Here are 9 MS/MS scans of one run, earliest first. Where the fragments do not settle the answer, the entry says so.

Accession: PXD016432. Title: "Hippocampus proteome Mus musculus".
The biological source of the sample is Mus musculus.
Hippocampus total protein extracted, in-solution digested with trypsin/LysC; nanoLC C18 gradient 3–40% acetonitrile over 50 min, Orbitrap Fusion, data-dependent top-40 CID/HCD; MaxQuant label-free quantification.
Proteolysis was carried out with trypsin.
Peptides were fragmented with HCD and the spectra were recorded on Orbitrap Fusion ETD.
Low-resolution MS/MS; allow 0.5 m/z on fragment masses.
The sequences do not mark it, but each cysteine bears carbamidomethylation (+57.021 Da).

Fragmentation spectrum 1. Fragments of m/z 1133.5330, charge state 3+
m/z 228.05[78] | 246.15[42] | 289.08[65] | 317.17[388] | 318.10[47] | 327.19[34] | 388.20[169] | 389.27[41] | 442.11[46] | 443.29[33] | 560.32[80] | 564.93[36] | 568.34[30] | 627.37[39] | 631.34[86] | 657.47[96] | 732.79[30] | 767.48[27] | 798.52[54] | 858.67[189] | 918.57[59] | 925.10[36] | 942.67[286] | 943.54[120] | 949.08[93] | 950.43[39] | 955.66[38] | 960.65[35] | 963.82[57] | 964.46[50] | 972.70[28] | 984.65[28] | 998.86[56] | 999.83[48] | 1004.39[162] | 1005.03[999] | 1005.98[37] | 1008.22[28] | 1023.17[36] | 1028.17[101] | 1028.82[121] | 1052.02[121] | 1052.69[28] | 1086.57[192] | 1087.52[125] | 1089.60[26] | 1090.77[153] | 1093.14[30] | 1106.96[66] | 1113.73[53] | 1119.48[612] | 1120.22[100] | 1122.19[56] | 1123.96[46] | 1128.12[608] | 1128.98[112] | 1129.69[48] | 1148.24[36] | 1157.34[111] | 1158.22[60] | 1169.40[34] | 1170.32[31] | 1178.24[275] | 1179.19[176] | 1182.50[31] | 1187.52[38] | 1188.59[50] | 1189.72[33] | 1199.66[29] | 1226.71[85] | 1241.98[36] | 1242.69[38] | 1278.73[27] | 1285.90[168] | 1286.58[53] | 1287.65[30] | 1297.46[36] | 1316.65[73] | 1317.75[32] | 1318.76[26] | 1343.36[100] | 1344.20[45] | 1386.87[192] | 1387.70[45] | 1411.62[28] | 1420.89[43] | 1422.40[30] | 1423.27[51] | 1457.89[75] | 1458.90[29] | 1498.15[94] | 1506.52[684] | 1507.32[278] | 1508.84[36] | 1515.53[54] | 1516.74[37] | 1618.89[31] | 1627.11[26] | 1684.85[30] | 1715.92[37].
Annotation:
1506.52 y32^2+
317.17 b3
942.67 y20^2+
1178.24 y25^2+
1086.57 y12
1386.87 y29^2+
858.67 y18^2+
388.20 b4
1285.90 y27^2+
1087.52 y12 isotope
1052.02 y34^3+
1157.34 b24^2+
1028.17 y33^3+
1343.36 y28^2+
631.34 y7
560.32 y6
228.05 b2-H2O
1457.89 y31^2+
1316.65 y14
918.57 y10
1129.69 y24^2+
246.15 b2
389.27 b4 isotope
627.37 b7
1187.52 y13
1715.92 y18
1317.75 y14 isotope
1618.89 y17
1422.40 y30^2+
Match: [Carbamyl]-SDAAPAASDSKPSSAEPAPSSKETPAASEAPSSAAK
Match probability: 85%
Could also be: nothing close

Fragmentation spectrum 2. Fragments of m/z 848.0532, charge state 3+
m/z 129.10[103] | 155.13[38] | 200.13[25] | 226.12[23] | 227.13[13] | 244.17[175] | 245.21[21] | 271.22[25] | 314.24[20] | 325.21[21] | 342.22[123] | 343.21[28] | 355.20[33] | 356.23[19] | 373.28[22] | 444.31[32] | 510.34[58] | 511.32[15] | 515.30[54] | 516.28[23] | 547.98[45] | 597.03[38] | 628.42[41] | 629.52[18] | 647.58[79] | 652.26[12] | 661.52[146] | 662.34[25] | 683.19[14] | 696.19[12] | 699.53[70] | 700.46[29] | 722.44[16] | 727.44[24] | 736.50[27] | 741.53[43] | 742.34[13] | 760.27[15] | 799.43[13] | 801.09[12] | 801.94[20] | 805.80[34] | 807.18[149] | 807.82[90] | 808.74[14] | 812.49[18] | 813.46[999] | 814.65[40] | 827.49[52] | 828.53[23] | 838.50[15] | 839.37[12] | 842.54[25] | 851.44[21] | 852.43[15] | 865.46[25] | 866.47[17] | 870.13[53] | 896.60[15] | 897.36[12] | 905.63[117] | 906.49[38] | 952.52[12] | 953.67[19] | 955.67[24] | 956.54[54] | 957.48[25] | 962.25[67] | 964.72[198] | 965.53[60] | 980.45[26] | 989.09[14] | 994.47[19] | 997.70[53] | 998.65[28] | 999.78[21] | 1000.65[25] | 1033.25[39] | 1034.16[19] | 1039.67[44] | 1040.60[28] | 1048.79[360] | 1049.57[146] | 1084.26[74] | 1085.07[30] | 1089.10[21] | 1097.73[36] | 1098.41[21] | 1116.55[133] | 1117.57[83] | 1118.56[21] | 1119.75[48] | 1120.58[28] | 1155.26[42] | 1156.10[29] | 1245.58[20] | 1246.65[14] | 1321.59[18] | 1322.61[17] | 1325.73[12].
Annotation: -
Match: no reliable match

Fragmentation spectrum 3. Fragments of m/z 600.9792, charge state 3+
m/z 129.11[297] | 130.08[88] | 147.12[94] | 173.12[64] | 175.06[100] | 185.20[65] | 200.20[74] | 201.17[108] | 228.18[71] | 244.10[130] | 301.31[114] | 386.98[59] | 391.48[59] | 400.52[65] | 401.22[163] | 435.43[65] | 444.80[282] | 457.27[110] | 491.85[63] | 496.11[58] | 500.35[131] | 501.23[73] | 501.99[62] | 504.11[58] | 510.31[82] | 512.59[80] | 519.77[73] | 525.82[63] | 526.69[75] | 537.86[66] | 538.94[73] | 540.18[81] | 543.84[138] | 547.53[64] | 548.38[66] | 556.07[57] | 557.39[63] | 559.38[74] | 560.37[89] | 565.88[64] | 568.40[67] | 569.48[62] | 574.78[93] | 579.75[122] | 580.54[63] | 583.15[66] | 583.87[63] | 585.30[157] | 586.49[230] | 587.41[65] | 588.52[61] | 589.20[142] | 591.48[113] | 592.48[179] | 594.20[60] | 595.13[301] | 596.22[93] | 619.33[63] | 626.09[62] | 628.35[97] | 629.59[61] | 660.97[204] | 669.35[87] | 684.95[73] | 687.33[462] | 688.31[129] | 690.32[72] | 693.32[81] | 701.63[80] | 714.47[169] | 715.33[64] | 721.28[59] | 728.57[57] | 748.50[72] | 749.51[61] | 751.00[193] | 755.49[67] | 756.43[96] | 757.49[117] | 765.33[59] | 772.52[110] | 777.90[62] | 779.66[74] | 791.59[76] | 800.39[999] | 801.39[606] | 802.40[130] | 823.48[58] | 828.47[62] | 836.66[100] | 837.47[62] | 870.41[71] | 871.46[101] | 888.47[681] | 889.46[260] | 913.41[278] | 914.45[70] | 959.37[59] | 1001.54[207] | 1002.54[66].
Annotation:
800.39 b7
888.47 y8
801.39 y7
687.33 b6
595.13 precursor-H2O^3+
129.11 y1-H2O
444.80 y8^2+
913.41 b8
889.46 y8 isotope
1001.54 y9
751.00 b13^2+
714.47 y6 or y13^2+
585.30 y5
802.40 y7 isotope
688.31 b6 isotope
301.31 y3
457.27 y4
871.46 y8-NH3
147.12 y1
669.35 b6-H2O
914.45 b8 isotope
1002.54 y9 isotope
Match: [Carbamyl]-SSRPDTLLSSEQRPGK
Match probability: 55%
Could also be: nothing close

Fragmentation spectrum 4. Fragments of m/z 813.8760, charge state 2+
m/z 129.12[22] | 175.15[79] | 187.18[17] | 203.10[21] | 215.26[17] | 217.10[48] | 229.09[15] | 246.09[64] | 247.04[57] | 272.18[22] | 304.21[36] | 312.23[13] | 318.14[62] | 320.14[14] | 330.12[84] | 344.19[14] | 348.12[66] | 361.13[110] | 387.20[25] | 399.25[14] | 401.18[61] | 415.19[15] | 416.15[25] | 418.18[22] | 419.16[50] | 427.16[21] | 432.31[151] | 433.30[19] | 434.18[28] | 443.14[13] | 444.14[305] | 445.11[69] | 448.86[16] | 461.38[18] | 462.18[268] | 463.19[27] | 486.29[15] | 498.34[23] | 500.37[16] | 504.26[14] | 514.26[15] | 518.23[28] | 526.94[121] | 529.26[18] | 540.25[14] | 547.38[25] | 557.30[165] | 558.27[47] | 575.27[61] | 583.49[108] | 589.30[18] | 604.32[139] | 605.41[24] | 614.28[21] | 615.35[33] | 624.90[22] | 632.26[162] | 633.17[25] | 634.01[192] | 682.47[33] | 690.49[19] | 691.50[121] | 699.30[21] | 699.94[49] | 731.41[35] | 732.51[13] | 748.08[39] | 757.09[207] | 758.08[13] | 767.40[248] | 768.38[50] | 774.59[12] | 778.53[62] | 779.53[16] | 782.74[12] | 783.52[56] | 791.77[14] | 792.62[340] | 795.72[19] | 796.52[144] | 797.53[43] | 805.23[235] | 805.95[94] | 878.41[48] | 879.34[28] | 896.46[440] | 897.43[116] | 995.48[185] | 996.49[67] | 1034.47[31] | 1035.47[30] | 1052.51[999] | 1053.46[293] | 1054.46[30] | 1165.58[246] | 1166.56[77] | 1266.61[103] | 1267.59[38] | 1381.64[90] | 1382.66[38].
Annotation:
1052.51 y9
896.46 y7
444.14 b4-H2O
1053.46 y9 isotope
462.18 b4
767.40 y6
1165.58 y10
757.09 y13^2+
634.01 y11^2+
995.48 y8
557.30 b5-H2O
632.26 b6
432.31 y3
604.32 y5
526.94 y9^2+
691.50 y12^2+
897.43 y7 isotope
361.13 b3
583.49 y10^2+
1266.61 y11
1381.64 y12
175.15 y1
1166.56 y10 isotope
996.49 y8 isotope
246.09 b2
575.27 b5
768.38 y6 isotope
878.41 y7-H2O
1382.66 y12 isotope
1267.59 y11 isotope
304.21 y2
731.41 b7
1034.47 y9-H2O
434.18 a4
463.19 b4 isotope
547.38 y4
633.17 b6 isotope
605.41 y5 isotope
498.34 y8^2+
614.28 b6-H2O
433.30 y3 isotope
732.51 b7 isotope
Match: [Carbamyl]-AMDTLGVEYGDKER
Match probability: 85%
Could also be: nothing close

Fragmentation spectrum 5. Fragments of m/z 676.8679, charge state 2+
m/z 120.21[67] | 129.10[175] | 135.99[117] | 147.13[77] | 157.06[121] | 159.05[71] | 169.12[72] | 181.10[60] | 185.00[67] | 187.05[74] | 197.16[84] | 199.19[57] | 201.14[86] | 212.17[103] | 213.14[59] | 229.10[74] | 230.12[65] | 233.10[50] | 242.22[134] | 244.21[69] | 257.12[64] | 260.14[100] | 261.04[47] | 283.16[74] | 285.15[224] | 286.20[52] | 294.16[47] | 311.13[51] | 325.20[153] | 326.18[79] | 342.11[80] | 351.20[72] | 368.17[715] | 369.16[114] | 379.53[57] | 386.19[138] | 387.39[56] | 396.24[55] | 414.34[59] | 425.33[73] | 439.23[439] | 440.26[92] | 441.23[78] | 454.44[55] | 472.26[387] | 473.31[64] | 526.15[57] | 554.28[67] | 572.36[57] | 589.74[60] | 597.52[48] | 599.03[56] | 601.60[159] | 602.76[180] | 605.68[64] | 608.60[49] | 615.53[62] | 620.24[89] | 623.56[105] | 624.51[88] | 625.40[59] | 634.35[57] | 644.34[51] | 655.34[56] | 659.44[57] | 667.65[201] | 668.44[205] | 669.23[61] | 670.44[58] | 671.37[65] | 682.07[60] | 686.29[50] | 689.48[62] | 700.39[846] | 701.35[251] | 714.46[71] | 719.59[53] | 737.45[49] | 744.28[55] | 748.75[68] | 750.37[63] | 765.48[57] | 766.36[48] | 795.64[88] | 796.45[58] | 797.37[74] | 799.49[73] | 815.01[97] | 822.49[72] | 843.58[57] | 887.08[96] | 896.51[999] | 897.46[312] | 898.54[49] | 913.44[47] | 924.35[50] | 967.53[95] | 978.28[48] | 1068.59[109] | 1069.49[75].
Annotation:
896.51 y8
700.39 y6
368.17 b3-H2O
439.23 b4-H2O
472.26 y4
897.46 y8 isotope
701.35 y6 isotope
285.15 b2
129.10 a1 or y1-H2O
386.19 b3
242.22 y2-H2O
157.06 b1
1068.59 y10
260.14 y2
967.53 y9
147.13 y1
1069.49 y10 isotope
799.49 y7
554.28 b5
473.31 y4 isotope
257.12 a2
750.37 b7
Match: [Carbamyl]-LQTAPVPMPDLK
Match probability: 90%
Could also be: nothing close

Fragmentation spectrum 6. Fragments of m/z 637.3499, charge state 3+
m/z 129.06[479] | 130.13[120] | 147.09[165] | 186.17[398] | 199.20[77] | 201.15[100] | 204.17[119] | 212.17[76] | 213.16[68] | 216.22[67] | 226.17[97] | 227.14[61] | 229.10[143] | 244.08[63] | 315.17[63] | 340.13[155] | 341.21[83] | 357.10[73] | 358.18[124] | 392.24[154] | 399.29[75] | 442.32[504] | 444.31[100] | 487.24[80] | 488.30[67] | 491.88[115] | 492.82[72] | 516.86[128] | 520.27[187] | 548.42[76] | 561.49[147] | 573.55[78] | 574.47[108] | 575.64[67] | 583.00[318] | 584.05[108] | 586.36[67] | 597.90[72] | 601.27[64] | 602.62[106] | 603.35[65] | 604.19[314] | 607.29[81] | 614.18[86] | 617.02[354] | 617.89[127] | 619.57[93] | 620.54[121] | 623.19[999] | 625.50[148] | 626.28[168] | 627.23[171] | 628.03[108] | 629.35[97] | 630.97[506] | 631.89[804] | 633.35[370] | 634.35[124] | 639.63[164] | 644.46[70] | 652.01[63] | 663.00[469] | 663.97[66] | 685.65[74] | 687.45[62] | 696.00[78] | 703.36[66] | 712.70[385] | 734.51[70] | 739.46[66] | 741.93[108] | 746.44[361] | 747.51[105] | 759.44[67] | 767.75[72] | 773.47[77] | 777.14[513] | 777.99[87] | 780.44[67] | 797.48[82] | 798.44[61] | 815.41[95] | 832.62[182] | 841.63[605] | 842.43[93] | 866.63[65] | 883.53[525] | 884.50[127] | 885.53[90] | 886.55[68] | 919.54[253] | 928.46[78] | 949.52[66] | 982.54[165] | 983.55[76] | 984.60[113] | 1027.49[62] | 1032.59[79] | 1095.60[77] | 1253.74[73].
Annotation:
841.63 y16^2+
883.53 y8
777.14 y15^2+
442.32 y13^3+ or y8^2+
129.06 y1-H2O
663.00 y13^2+
186.17 y2-H2O
712.70 y14^2+
633.35 y6
746.44 y7
583.00 b11^2+
604.19 y17^3+
520.27 y5
832.62 y16-H2O^2+
627.23 y12^2+
147.09 y1
982.54 y9
639.63 b12^2+
340.13 b3-H2O
392.24 y4
561.49 y16^3+
229.10 b2
884.50 y8 isotope
634.35 y6 isotope
358.18 b3
204.17 y2
491.88 y9^2+
747.51 y7 isotope
201.15 a2
629.35 a6
815.41 b8
487.24 b4
696.00 b13^2+
928.46 b9
1095.60 y10
983.55 y9 isotope
212.17 b2-NH3
548.42 y10^2+
1253.74 y12
586.36 b5
703.36 y14-H2O^2+
244.08 b4^2+
1027.49 b10
Match: [Carbamyl]-GKEEVASALVHILQSTGK
Match probability: 65%
Could also be: GK[Carbamyl]EEVASALVHILQSTGK [20%]
The peaks do not settle the modification site.

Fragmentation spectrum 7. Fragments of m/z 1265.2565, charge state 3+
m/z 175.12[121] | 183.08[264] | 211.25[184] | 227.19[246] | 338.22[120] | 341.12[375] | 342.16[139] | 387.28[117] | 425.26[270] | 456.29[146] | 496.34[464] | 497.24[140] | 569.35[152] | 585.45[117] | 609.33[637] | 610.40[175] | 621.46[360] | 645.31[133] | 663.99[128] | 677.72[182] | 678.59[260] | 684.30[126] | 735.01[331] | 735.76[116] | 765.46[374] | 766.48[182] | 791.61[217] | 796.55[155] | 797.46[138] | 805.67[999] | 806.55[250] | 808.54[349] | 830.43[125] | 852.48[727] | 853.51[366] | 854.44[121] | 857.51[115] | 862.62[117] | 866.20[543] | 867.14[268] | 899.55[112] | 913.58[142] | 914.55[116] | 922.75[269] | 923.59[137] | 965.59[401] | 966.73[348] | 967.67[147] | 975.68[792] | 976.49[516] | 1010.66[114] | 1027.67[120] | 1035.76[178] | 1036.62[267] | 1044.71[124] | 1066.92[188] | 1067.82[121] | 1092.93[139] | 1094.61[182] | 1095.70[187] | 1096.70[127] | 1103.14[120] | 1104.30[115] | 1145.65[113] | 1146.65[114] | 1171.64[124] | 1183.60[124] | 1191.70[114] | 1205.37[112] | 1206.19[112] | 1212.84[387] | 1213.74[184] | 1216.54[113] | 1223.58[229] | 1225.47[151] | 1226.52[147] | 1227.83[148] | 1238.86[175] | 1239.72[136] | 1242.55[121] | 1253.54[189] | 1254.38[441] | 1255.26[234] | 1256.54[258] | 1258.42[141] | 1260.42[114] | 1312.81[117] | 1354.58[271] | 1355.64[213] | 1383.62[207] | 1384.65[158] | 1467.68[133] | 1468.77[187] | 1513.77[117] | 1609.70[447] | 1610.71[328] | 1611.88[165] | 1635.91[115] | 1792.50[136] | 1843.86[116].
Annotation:
805.67 y14^2+
975.68 y17^2+
852.48 y8
609.33 y5
496.34 y4
1609.70 y14
965.59 y9
765.46 y7
853.51 y8 isotope
1610.71 y14 isotope
1354.58 b12
425.26 y3
922.75 b16^2+
183.08 a2
1223.58 y11
791.61 b14^2+
1355.64 b12 isotope
1383.62 y12
211.25 b2
1094.61 y10
766.48 y7 isotope
1035.76 b18^2+
610.40 y5 isotope
1384.65 y12 isotope
569.35 b5
913.58 b16-H2O^2+
497.24 y4 isotope
1467.68 b13
175.12 y1
338.22 y2
862.62 y15^2+
1843.86 b16
Match: IPPNFEVSHDFAINFDPENPECEEISGVIASYR at M+1
Match probability: 85%
Could also be: nothing close

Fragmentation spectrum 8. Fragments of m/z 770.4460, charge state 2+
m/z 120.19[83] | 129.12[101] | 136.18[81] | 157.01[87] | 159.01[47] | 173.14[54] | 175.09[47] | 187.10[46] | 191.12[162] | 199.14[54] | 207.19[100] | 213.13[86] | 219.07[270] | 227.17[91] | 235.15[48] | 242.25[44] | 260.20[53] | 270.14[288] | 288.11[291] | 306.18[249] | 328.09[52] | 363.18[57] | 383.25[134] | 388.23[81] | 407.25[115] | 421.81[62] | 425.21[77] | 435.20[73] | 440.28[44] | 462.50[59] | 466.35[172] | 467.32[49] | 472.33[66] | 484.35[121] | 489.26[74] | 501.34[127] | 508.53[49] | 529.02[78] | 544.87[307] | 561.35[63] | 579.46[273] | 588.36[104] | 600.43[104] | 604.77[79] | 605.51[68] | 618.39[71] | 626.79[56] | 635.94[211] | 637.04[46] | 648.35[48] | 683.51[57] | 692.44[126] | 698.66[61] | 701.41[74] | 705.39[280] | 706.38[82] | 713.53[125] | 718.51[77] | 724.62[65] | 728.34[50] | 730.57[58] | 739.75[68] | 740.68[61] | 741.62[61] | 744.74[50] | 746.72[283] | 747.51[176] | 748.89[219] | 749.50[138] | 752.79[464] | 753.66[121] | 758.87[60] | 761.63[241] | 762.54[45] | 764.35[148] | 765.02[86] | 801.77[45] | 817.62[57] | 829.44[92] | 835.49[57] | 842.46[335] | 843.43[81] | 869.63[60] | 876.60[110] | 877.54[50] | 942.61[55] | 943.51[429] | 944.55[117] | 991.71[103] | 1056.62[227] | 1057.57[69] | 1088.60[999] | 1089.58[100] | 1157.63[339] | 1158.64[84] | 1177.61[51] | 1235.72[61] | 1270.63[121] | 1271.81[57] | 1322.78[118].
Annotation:
943.51 y9
1157.63 y11
842.46 y8
270.14 b2
705.39 y7
579.46 b5-H2O or y11^2+
761.63 precursor-H2O^2+
1056.62 y10
635.94 y12^2+
466.35 b4-H2O
383.25 b3
692.44 y13^2+
484.35 b4
1270.63 y12
944.55 y9 isotope
129.12 a1
157.01 b1
1158.64 y11 isotope
706.38 y7 isotope
843.43 y8 isotope
1057.57 y10 isotope
472.33 y9^2+
561.35 y5
421.81 y8^2+
835.49 b7
1271.81 y12 isotope
817.62 b7-H2O
363.18 y3
1177.61 b11
648.35 y6
175.09 y1
242.25 a2
Match: [Carbamyl]-LILTLTHGSVVSTR
Match probability: 85%
Could also be: nothing close

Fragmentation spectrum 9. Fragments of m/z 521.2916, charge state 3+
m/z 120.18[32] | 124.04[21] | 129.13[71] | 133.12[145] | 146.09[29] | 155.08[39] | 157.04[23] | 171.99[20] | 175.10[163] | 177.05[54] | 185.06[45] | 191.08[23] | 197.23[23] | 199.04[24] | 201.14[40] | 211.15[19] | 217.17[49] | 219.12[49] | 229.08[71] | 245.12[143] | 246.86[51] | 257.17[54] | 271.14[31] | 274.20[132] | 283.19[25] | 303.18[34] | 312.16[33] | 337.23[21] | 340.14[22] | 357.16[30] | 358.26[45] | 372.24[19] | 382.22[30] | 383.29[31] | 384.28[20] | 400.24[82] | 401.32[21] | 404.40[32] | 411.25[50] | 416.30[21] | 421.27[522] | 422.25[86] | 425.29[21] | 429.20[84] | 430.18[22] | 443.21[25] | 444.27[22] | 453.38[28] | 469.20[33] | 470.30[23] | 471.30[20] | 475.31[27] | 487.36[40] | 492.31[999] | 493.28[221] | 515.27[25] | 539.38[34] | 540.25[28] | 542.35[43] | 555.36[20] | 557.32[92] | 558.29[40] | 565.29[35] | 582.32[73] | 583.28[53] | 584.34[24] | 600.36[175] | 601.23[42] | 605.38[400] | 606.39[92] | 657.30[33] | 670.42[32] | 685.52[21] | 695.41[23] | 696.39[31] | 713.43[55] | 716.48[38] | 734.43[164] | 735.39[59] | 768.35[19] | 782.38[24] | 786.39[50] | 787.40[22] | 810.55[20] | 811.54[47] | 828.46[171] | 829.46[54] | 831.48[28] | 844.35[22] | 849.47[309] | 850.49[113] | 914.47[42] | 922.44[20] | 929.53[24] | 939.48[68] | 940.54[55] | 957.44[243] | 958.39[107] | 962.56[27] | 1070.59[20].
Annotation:
492.31 y4
421.27 y3
605.38 y5
849.47 y7
957.44 b8
493.28 y4 isotope
600.36 b5
828.46 b7
734.43 y6
175.10 y1
274.20 y2
850.49 y7 isotope
958.39 b8 isotope
606.39 y5 isotope
422.25 y3 isotope
400.24 b3
735.39 y6 isotope
713.43 b6
829.46 b7 isotope
257.17 y2-NH3
601.23 b5 isotope
487.36 b4
120.18 imm(F)
271.14 b2
382.22 b3-H2O
962.56 y8
475.31 y4-NH3
401.32 b3 isotope
425.29 y7^2+
1070.59 b9
372.24 a3
Match: [Carbamyl]-KVESLLDELAFVR
Match probability: 75%
Could also be: nothing close